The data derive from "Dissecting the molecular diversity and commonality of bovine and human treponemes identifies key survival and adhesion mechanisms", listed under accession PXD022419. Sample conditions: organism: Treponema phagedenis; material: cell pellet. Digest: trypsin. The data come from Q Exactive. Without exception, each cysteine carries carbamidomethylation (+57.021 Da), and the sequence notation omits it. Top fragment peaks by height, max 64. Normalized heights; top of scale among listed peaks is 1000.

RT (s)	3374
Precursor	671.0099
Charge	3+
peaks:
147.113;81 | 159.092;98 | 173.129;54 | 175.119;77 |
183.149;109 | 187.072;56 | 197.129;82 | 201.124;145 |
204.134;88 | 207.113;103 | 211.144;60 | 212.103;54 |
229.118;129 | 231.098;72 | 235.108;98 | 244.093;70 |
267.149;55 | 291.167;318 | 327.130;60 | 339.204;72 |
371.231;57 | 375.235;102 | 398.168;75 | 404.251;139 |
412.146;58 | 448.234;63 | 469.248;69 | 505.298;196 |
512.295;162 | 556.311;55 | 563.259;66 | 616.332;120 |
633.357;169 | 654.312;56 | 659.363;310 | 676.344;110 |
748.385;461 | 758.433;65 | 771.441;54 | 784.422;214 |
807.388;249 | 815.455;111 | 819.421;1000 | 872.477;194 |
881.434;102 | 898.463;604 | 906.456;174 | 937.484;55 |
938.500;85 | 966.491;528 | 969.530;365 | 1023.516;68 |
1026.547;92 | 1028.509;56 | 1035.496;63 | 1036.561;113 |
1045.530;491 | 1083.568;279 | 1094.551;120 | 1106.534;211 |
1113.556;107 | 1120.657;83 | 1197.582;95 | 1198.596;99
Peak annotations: 147.113 y1; 204.134 y2; 291.167 y3; 404.251 y4; 505.298 y5; 633.357 y6; 748.385 y7; 819.421 y8; 966.491 y9; 1113.556 y10; 371.231 b3; 556.311 b5; 784.422 b7; 898.463 b8; 1045.530 b9; 616.332 y6-NH3; 654.312 b6-NH3; 881.434 b8-NH3; 1028.509 b9-NH3; 173.129 int(LS-CO); 187.072 int(EG); 201.124 int(LS); 229.118 int(DL); 244.093 int(QD)
Putative IDs: {"KLEGQDLNFFADQTLSGK": "99%"}
Modifications: none; Chemical formula: C89H139N23O30; Monoisotopic mass: 2010.0058 Da; Intensity explained: 54%; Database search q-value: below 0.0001; Observed mass: 2010.008 Da; Order not shown by the fragments: K1-E3, G4-Q5, D6-L7